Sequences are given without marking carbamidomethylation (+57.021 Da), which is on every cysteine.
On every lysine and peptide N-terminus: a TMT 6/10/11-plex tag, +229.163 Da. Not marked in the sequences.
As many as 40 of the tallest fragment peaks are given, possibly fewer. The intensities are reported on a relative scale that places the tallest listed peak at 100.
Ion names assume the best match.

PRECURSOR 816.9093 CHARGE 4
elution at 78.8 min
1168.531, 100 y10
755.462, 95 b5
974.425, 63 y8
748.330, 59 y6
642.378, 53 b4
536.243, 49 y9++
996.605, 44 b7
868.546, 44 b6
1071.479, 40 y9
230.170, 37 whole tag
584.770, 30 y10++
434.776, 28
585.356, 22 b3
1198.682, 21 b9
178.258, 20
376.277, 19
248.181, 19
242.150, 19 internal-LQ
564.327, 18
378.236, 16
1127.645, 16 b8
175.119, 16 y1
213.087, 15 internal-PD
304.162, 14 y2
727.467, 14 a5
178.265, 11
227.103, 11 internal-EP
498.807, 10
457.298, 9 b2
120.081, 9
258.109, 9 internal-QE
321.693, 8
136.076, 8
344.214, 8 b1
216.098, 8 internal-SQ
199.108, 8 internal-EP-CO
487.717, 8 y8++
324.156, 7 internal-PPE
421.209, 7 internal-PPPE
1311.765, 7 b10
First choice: NLQGLLQMAITAGSQEPDPPPEPMSEER
Confidence: secure, 99%
Chemical formula: C136[13C]4H227N36[15N]O48S2
Share of listed intensity explained: 83%
Protein's organism: Cricetulus griseus
Order not shown by the fragments: T11-D18, P21-E22, P23-E26

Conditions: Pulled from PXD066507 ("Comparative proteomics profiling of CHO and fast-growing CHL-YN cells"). The origin of the sample is Cricetulus griseus. Recorded for this sample: tmt channels: CHO-K1-IgG cells, CHL-YN-IgG cells, lung tissue (triplicates); fraction: 24. Proteins were proteolysed with trypsin. Note that the data were acquired on Orbitrap Fusion Lumos with HCD fragmentation.